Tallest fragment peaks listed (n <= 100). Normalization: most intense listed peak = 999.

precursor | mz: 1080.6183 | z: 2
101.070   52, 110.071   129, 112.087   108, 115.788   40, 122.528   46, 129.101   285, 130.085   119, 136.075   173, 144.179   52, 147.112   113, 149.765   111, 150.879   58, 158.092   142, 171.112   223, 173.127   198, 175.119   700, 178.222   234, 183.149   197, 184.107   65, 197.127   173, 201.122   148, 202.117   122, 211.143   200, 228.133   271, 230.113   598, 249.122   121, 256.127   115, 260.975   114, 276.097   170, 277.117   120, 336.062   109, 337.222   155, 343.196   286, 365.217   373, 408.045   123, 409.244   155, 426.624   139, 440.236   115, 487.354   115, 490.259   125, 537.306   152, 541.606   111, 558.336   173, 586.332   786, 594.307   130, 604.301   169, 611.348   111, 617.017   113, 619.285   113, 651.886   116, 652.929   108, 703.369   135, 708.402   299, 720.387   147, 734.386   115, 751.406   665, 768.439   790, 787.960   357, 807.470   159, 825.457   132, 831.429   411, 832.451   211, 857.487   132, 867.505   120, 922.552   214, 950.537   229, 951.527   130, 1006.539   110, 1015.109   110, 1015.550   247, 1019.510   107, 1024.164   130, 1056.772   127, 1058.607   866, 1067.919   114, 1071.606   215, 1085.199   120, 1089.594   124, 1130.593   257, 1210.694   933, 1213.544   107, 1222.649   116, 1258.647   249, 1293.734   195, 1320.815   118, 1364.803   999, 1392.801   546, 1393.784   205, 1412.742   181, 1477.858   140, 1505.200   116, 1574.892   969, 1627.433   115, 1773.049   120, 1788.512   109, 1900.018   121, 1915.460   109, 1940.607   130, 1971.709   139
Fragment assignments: 175.119 = y1 +R | 768.439 = y7 | 867.505 = y8 +V | 1210.694 = y11 +PFV | 1477.858 = y14 +PAV | 1574.892 = y15 +P | 787.960 = y15²⁺ | 230.113 = b2 +TQ | 343.196 = b3 +L | 586.332 = b5 +SR | 950.537 = b9 | 1293.734 = b12 +PFV | 1392.801 = b13 +V | 158.092 = y1-NH3 | 751.406 = y7-NH3 | 857.487 = y16-NH3²⁺ | 202.117 = a2 | 558.336 = a5 | 922.552 = a9 | 1364.803 = a13 | 1071.606 = p-H2O²⁺ | 365.217 = internal-PPAV | 409.244 = internal-PPTL | 537.306 = internal-PPTLQ | 101.070 = imm(Q) | 112.087 = imm(R-NH3)
Rank 1: TQLSRPPAVPFVVPPTLQGR
Assignment confidence: 90%
Monoisotopic mass: 2159.2215 Da
Explained intensity: 47%
Residues the ladder does not order: T1-Q2, S4-R5, P7-V9, P10-V12, P14-G19

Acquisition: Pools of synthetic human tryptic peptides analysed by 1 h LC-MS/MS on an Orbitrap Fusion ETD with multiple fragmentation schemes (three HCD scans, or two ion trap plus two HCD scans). Experimental condition: run type: standard. Peptides were fragmented with HCD. The peptides are synthetic standards.